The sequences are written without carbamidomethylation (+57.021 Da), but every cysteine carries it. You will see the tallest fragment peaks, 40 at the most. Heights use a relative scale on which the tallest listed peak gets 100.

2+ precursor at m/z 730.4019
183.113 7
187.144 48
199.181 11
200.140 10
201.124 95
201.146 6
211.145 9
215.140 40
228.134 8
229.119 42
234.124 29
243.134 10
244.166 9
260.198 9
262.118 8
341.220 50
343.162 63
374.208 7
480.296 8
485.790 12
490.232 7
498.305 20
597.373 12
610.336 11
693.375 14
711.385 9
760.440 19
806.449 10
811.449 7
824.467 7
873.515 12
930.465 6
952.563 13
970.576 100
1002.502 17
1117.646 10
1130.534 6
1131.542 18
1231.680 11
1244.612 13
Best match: DINFPLYVHTLK (firm)
Modified residues: none
Formula: C70H106N16O18
Theoretical neutral mass: 1458.7871 Da
Mass error: +1.5 ppm
Matched intensity: 76%
Backbone bonds with an ion: 8 of 11
Residues the ladder does not order: D1-I2, H9-T10, L11-K12
Peak labels: 187.144 -> internal-TL-CO; 200.140 -> internal-IN-CO; 201.124 -> a2; 211.145 -> internal-PL; 215.140 -> internal-TL; 228.134 -> internal-IN; 229.119 -> b2; 234.124 -> internal-NF-CO; 260.198 -> y2; 262.118 -> internal-NF; 343.162 -> b3; 374.208 -> internal-PLY; 480.296 -> y4-H2O; 485.790 -> y8^2; 490.232 -> b4; 498.305 -> y4; 597.373 -> y5; 610.336 -> internal-PLYVH; 711.385 -> internal-PLYVHT; 760.440 -> y6; 873.515 -> y7; 952.563 -> y8-H2O; 970.576 -> y8; 1117.646 -> y9; 1231.680 -> y10

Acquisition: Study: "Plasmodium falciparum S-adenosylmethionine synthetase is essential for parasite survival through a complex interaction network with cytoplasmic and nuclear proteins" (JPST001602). Sample conditions: organism: Plasmodium falciparum; strain: NF54; extract: streptavidin pull-down of biotinylated proteins; method: nanoLC-MS/MS Orbitrap Exploris 480 DDA positive mode. For digestion, trypsin was used. Ions fragmented via HCD.